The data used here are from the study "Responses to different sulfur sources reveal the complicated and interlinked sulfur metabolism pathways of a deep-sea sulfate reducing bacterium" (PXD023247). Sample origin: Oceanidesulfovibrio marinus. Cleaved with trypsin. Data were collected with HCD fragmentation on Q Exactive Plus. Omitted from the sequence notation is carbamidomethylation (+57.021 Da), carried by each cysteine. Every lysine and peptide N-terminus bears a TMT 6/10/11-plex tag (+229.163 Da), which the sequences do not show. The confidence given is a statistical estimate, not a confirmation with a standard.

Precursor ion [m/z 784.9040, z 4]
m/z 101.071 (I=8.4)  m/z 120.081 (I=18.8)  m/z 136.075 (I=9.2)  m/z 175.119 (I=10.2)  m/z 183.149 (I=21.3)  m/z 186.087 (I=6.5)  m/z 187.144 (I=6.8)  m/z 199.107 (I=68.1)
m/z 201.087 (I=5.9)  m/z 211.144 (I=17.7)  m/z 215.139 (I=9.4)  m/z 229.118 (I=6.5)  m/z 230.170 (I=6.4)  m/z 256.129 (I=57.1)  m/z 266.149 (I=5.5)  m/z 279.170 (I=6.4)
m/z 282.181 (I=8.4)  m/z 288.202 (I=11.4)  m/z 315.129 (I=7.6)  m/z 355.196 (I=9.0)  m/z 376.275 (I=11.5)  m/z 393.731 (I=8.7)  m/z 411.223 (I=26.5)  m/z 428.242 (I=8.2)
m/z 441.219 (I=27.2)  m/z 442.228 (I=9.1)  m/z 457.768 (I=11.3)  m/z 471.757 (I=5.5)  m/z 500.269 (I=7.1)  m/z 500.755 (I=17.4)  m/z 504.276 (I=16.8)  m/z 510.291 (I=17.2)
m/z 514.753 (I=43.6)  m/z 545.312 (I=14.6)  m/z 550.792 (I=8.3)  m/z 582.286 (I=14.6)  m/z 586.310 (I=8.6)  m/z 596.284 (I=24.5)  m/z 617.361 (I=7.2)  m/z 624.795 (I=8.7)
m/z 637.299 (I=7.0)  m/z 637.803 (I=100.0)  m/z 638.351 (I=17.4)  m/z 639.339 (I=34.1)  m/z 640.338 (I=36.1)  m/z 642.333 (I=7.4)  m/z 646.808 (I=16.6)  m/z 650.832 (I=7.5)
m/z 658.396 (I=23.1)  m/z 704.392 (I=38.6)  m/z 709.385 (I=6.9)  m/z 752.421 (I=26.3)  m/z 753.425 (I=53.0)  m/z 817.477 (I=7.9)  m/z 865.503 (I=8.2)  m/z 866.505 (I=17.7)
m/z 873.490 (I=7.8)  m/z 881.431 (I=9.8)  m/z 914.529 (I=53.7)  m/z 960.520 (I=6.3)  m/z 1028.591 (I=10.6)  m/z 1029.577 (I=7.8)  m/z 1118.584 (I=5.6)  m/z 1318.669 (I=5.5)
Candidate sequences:
#1 LDSLQSSGTAEFGQETDLNPISISEIR, probability 99%
Modified residues: only the fixed ones | Chemical formula: C131[13C]4H219N34[15N]O50 | Precursor error: +3.0 ppm | Backbone bonds with an ion: 13 of 26 | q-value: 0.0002 | Measured neutral mass: 3135.587 Da | Residues whose order the peaks leave open: L1-S3, Q5-S6, G8-T9, A10-E11, F12-N19, S24-E25
Peaks accounted for: {"y8": 914.529, "y6": 704.392, "b4": 658.396, "F immonium": 120.081, "y4": 504.276, "b3": 545.312, "y2": 288.202, "y8^2+": 457.768, "y1": 175.119, "Q immonium": 101.071, "y7": 817.477, "b6": 873.490, "GQE internal": 315.129, "y5": 617.361, "intact tag": 230.170, "b7": 960.520, "b9": 1118.584, "b11": 1318.669}